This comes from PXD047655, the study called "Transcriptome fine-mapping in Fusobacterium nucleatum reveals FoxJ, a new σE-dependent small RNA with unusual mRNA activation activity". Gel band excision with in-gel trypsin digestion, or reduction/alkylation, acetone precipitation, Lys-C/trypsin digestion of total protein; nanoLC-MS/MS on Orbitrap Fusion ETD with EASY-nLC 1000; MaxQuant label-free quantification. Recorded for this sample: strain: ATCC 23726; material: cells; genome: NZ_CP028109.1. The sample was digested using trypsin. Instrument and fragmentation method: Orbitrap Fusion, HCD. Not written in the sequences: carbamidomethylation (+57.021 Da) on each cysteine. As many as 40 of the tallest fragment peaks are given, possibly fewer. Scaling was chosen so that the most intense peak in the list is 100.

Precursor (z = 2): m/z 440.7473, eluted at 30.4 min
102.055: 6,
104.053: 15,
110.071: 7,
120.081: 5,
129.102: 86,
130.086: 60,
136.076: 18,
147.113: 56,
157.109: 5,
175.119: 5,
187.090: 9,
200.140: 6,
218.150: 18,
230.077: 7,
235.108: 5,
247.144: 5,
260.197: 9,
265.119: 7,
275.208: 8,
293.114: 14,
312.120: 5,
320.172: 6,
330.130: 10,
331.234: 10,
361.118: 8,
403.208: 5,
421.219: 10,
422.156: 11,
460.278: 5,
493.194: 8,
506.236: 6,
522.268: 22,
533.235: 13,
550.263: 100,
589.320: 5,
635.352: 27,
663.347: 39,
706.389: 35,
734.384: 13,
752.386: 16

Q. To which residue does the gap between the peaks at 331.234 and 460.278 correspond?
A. The gap comes to 129.044. The residue that fits is glutamate (E), residue mass 129.043.

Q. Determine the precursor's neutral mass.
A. By the relation M = (m/z − 1.00728) × 2, M is 879.480 Da.

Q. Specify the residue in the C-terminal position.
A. K = lysine.

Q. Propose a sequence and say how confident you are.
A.
1. RYTELAK | 99%

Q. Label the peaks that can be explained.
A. 550.263 b4, 129.102 y1-H2O, 130.086 y1-NH3, 147.113 y1, 663.347 b5, 706.389 a6, 635.352 a5, 522.268 a4, 136.076 Y immonium, 218.150 y2, 533.235 b4-NH3, 734.384 b6, 421.219 b3, 331.234 y3, 265.119 int(YT), 320.172 b2, 200.140 y2-H2O, 102.055 E immonium, 403.208 b3-H2O, 460.278 y4